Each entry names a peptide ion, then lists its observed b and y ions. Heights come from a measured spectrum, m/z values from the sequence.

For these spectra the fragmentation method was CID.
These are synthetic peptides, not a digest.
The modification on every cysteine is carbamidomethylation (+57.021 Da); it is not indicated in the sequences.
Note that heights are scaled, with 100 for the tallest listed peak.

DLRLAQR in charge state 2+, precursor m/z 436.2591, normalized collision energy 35
378.746; 100 <y(6)++> | 175.119; 4 <y(1)> |
487.299; 4 <y(4)> | 697.399; 3 <b(6)> |
322.204; 2 <y(5)++> | 374.215; 2 <y(3)> |
385.219; 1 <b(3)> | 569.341; 1 <b(5)> |
643.400; 1 <y(5)>

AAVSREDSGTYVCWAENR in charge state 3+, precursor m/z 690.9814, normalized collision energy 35
835.352; 100 <y(6)> | 418.204; 84 <y(3)> |
827.370; 64 <b(15)++> | 675.321; 60 <y(5)> |
618.796; 58 <b(12)++> | 489.242; 57 <y(4)> |
569.262; 51 <b(11)++> | 791.851; 39 <b(14)++> |
891.891; 32 <b(16)++> | 934.420; 26 <y(7)> |
467.714; 22 <y(7)++> | 1236.585; 22 <b(12)> |
289.162; 20 <y(2)> | 1137.517; 18 <b(11)> |
549.245; 17 <y(8)++> | 974.454; 17 <b(10)> |
948.913; 16 <b(17)++> | 487.731; 14 <b(10)++> |
671.796; 11 <y(11)++> | 816.385; 11 <b(8)> |
964.931; 8 <y(16)++> | 599.769; 7 <y(9)++> |
698.812; 7 <b(13)++> | 729.353; 6 <b(7)> |
915.397; 6 <y(15)++> | 1097.483; 6 <y(8)> |
614.326; 5 <b(6)> | 338.164; 4 <y(5)++> |
628.280; 4 <y(10)++> | 793.831; 4 <y(13)++> |
873.406; 4 <b(9)> | 329.182; 3 <b(4)> |
485.283; 3 <b(5)> | 1396.616; 3 <b(13)> |
242.150; 2 <b(3)> | 871.881; 2 <y(14)++>

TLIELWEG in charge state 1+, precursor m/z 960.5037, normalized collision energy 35
885.472; 100 <b(7)> | 756.429; 86 <b(6)> |
570.350; 29 <b(5)> | 504.245; 14 <y(4)> |
457.266; 13 <b(4)> | 633.288; 7 <y(5)> |
746.372; 5 <y(6)> | 391.161; 4 <y(3)> |
859.456; 1 <y(7)>

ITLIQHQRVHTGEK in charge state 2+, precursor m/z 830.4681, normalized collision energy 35
757.415; 100 <b(13)++> | 1226.712; 35 <b(10)> |
1091.570; 34 <y(9)> | 1089.653; 32 <b(9)> |
434.225; 23 <y(4)> | 1219.629; 19 <y(10)> |
571.283; 18 <y(5)> | 723.402; 18 <y(12)++> |
954.512; 18 <y(8)> | 613.859; 17 <b(10)++> |
990.584; 17 <b(8)> | 666.860; 13 <y(11)++> |
670.352; 13 <y(6)> | 706.425; 12 <b(6)> |
692.894; 10 <b(12)++> | 773.926; 10 <y(13)++> |
664.383; 9 <b(11)++> | 333.177; 8 <y(3)> |
413.730; 5 <y(7)++> | 610.318; 5 <y(10)++> |
328.223; 4 <b(3)> | 441.307; 4 <b(4)> |
1327.759; 4 <b(11)> | 1332.713; 4 <y(11)> |
495.796; 3 <b(8)++> | 546.289; 3 <y(9)++> |
834.483; 3 <b(7)> | 545.330; 1 <b(9)++>

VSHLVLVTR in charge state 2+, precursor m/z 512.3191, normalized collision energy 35
419.269; 100 <y(7)++> | 587.388; 29 <y(5)> |
700.472; 25 <y(6)> | 488.319; 17 <y(4)> |
324.167; 16 <b(3)> | 437.251; 13 <b(4)> |
375.235; 6 <y(3)> | 536.319; 6 <b(5)> |
175.119; 4 <y(1)> | 276.167; 4 <y(2)> |
649.403; 4 <b(6)> | 837.531; 4 <y(7)> |
325.205; 2 <b(6)++> | 350.739; 2 <y(6)++> |
374.739; 2 <b(7)++> | 748.472; 2 <b(7)> |
849.519; 2 <b(8)> | 462.785; 1 <y(8)++>

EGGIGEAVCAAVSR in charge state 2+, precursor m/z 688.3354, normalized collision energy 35
663.324; 100 <y(6)> | 1019.494; 71 <y(10)> |
833.430; 68 <y(8)> | 762.393; 59 <y(7)> |
361.219; 34 <y(3)> | 262.151; 31 <y(2)> |
432.257; 24 <y(4)> | 503.294; 22 <y(5)> |
962.472; 20 <y(9)> | 1114.520; 18 <b(12)> |
713.346; 17 <b(8)> | 566.793; 14 <y(11)++> |
1015.451; 13 <b(11)> | 595.303; 12 <y(12)++> |
357.177; 10 <b(4)> | 614.278; 10 <b(7)> |
543.241; 9 <b(6)> | 944.414; 8 <b(10)> |
873.377; 6 <b(9)> | 244.093; 5 <b(3)> |
414.198; 3 <b(5)> | 1201.552; 3 <b(13)> |
510.251; 2 <y(10)++> | 623.814; 2 <y(13)++> |
1132.578; 1 <y(11)>

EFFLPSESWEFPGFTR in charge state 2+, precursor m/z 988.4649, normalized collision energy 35
1439.659; 100 <y(12)> | 577.309; 43 <y(5)> |
720.333; 36 <y(12)++> | 724.378; 25 <y(6)> |
1399.620; 21 <b(11)> | 1126.532; 17 <y(9)> |
424.187; 13 <b(3)> | 853.420; 13 <y(7)> |
1252.552; 11 <b(10)> | 850.398; 10 <b(7)> |
1039.500; 10 <y(8)> | 537.271; 7 <b(4)> |
1123.510; 5 <b(9)> | 1552.743; 5 <y(13)> |
1342.606; 4 <y(11)> | 937.430; 3 <b(8)> |
1255.574; 3 <y(10)> | 1553.695; 3 <b(13)> |
1700.763; 3 <b(14)> | 721.356; 2 <b(6)> |
480.257; 1 <y(4)>

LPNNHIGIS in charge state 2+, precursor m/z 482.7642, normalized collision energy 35
426.222; 100 <y(8)++> | 430.243; 70 <b(8)++> |
373.701; 31 <b(7)++> | 746.394; 21 <b(7)> |
689.373; 19 <b(6)> | 576.289; 16 <b(5)> |
754.384; 16 <y(7)> | 851.437; 10 <y(8)> |
389.239; 8 <y(4)> | 439.230; 6 <b(4)> |
211.144; 5 <b(2)> | 859.478; 5 <b(8)> |
219.134; 4 <y(2)> | 276.155; 2 <y(3)> |
345.190; 2 <b(6)++> | 377.696; 2 <y(7)++> |
526.298; 2 <y(5)> | 640.341; 2 <y(6)> |
325.187; 1 <b(3)>

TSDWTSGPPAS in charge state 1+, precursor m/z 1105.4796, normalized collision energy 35
1000.437; 100 <b(10)> | 371.193; 72 <y(4)> |
802.373; 17 <y(8)> | 515.246; 16 <y(6)> |
616.294; 16 <y(7)> | 428.214; 13 <y(5)> |
832.347; 12 <b(8)> | 678.273; 8 <b(6)> |
917.400; 7 <y(9)> | 735.294; 5 <b(7)> |
929.400; 3 <b(9)> | 591.241; 2 <b(5)>